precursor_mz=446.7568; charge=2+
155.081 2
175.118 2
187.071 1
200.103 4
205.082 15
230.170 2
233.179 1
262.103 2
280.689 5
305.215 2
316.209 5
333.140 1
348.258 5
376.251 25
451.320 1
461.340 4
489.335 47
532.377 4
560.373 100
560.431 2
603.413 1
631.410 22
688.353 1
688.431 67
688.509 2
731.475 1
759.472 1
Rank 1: [TMTpro]-ALAAGAD
Estimated probability: 0.99
Modified residues: a TMTpro tag on the N-terminus
Calculated mass: 891.4986 Da
Explained intensity: 93%
Bonds covered: 6 of 6
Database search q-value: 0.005
Precursor neutral mass: 891.499 Da
Order not fixed by the main ion series: none
Peak annotations: 205.08 is y2 +AD, 262.10 is y3 +G, 333.14 is y4 +A, 376.25 is b1 +[TMTpro]-A, 489.34 is b2 +L, 560.37 is b3 +A, 631.41 is b4 +A, 688.43 is b5 +G, 759.47 is b6 +A, 187.07 is y2-H2O, 348.26 is a1, 461.34 is a2, 532.38 is a3, 603.41 is a4, 731.48 is a6, 200.10 is internal AAG, 305.22 is cleaved tag

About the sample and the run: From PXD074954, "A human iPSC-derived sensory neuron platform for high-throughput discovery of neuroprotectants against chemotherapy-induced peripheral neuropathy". Taxon: Homo sapiens. Sample details: run type: fraction series; extract: Fe-NTA phosphopeptide enrichment; fraction: 1. Protein cleavage by trypsin. Tandem mass spectra were obtained on Orbitrap Ascend by means of HCD fragmentation.